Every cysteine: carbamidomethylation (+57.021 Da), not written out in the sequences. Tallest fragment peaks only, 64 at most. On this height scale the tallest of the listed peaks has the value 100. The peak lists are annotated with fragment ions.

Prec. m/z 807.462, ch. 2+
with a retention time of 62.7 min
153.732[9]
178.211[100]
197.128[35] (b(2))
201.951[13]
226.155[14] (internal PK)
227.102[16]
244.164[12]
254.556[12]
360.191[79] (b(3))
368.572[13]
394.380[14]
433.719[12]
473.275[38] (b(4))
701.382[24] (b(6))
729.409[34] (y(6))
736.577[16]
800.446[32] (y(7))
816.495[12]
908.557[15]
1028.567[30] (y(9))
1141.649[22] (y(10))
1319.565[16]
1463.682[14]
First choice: [Delta:H(2)C(2)]-LGYLLDLAPKDLEK
Match probability: 90%
Intensity explained: 53%
Backbone bonds with an ion: 7 of 13
Species: Mycolicibacterium smegmatis
Neutral mass: 1612.909 Da
Order not fixed by the main ion series: L1-G2, P9-K14

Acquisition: Sample species: Mycolicibacterium smegmatis. Sample details: material: cells; genotype: CarD-FLAG; treatment: anhydrotetracycline induction; dose: 1 ng/mL anhydrotetracycline; time: exponential phase (6 h); medium: Middlebrook 7H9 with 0.2% glycerol and 0.05% Tween 80; extract: anti-FLAG immunoprecipitation eluate. Digestion: trypsin. Data were collected with HCD fragmentation on Orbitrap Fusion Lumos.